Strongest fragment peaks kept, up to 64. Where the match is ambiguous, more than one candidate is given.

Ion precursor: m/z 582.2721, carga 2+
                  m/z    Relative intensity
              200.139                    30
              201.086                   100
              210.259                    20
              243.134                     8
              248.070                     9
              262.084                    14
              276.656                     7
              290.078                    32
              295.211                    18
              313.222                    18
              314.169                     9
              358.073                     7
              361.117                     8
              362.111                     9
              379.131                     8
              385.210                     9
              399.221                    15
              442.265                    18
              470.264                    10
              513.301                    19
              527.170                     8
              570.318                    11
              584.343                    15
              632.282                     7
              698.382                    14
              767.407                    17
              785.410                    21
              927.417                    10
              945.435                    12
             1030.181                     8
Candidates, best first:
#1 AKIEAAGGSC[+57.0215]EA (0.99)
PTMs: carbamidomethylation on C10
Mass error: +0.7 ppm
Bond coverage: 8 of 11
Precursor neutral mass: 1162.530 Da
Order not fixed by the main ion series: A1-K2, E11-A12
Labelled peaks:
y2-H2O 201.086
internal C[+57.0215]E 290.078
b2 200.139
b9 785.410
b5 513.301
b3-H2O 295.211
b4 442.265
b3 313.222
b9-H2O 767.407
b6 584.343
b8 698.382
internal C[+57.0215]E-CO 262.084
b10 945.435
internal SC[+57.0215] 248.070
internal GGSC[+57.0215] 362.111
internal IEA 314.169
internal IEAA 385.210
y3 379.131
internal IE 243.134
y3-H2O 361.117

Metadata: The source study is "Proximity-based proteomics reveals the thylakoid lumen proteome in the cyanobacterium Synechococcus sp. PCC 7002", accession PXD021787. The study covers Synechococcus sp. and Picosynechococcus sp. PCC 7002. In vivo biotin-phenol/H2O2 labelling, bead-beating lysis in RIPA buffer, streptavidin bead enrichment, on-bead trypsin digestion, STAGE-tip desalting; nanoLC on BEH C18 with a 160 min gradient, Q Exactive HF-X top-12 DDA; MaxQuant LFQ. Conditions of this sample: strain: PCC 7002; material: cells; medium: A+ medium, 37 °C, continuous light; treatment: biotin-phenol 2.5 mM 30 min then H2O2 10 mM 1 min (APEX2 labelling); extract: streptavidin enrichment of biotinylated proteins, on-bead trypsin digest. Digestion: trypsin. Recorded on Q Exactive HF-X. These are deconvoluted peaks, so an ion of higher charge, the precursor included, can appear at its 1+ m/z.